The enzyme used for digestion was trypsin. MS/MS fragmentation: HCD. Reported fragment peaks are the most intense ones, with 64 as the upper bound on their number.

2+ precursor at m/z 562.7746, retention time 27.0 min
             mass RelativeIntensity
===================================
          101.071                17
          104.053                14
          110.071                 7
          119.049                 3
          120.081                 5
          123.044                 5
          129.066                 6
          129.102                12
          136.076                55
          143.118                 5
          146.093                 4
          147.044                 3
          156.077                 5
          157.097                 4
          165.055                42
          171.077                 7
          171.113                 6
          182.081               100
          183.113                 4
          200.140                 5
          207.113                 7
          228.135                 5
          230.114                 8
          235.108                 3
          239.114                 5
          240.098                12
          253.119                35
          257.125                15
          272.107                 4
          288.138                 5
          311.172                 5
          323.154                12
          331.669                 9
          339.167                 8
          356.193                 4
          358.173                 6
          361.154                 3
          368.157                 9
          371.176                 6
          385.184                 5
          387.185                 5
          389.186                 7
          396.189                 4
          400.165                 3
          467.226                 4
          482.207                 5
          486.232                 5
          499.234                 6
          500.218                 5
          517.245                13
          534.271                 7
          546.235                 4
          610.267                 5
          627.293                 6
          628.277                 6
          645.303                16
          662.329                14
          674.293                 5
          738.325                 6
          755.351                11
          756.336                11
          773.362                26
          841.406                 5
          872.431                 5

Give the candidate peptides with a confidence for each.
VGMTQQQVAY, probability 99%

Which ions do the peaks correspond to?
  101.071 immonium Q
  104.053 immonium M
  129.102 a_2+
  136.076 immonium Y
  143.118 internal-VA-CO
  157.097 b_2+
  171.113 internal-VA
  182.081 y_1+
  200.140 internal-QV-CO
  228.135 internal-QV
  230.114 internal-TQ
  235.108 y_2-H2O+
  253.119 y_2+
  257.125 internal-QQ
  288.138 b_3+
  356.193 internal-QQV
  358.173 internal-TQQ
  361.154 internal-MTQ
  371.176 b_4-H2O+
  385.184 internal-QQQ
  389.186 b_4+
  486.232 internal-TQQQ
  499.234 b_5-H2O+
  500.218 b_5-NH3+
  517.245 b_5+
  627.293 b_6-H2O+
  628.277 b_6-NH3+
  645.303 b_6+
  755.351 b_7-H2O+
  756.336 b_7-NH3+
  773.362 b_7+
  872.431 b_8+

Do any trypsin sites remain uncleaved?
None present.

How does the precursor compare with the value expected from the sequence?
Using the theoretical m/z of 562.7739, one obtains an error of +1.3 ppm.